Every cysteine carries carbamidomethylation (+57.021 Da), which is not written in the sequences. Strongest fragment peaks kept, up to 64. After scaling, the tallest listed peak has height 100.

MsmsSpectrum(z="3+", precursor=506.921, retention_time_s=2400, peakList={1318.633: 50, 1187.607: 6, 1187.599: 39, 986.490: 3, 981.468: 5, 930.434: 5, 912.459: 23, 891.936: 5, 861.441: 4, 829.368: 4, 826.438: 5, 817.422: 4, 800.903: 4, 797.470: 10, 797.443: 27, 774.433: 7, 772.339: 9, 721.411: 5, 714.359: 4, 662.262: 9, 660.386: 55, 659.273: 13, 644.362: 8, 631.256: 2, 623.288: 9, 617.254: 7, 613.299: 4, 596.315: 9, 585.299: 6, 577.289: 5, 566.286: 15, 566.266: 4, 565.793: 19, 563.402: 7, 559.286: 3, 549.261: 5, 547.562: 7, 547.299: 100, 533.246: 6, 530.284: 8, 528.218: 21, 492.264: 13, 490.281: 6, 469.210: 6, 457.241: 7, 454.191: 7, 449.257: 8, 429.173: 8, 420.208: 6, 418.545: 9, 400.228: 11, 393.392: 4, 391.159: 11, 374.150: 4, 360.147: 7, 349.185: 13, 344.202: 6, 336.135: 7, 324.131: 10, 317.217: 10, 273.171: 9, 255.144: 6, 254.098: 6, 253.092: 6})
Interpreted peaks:
490.281 y4+
547.299 y5+ +G
660.386 y6+ +L
797.443 y7+ +H
912.459 y8+ +D
492.264 y9++ +A
565.793 y10++ +F
1187.599 y11+ +G
1318.633 y12+ +M
255.144 y2-NH3+
585.299 y11-H2O++
253.092 int(DH)
324.131 int(ADH)
391.159 int(GFAD)
Best hit: SIMGFADHLGFAPR
Match probability: 99%
Other candidates: -
Modified residues: none
Theoretical neutral mass: 1517.7449 Da
Intensity explained: 51%
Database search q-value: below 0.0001
From protein: Type I secretion protein CdzA, transmembrane ATPase/peptidase (cdzA, A0A0H3C646)
Residues: 75-88
Measured neutral mass: 1517.741 Da
Residues whose order the peaks leave open: S1-I2, F11-R14

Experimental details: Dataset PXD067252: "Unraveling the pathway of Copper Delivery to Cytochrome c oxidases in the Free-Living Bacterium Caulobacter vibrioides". The material is from Caulobacter vibrioides NA1000. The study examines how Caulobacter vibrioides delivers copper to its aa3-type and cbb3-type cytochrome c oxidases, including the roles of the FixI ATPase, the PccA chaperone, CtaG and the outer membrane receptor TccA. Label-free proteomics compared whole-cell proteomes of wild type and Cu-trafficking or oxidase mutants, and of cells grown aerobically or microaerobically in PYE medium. Recorded for this sample: strain: NA1000; material: whole cells. The digesting enzyme was trypsin. Analysis was carried out on timsTOF Pro.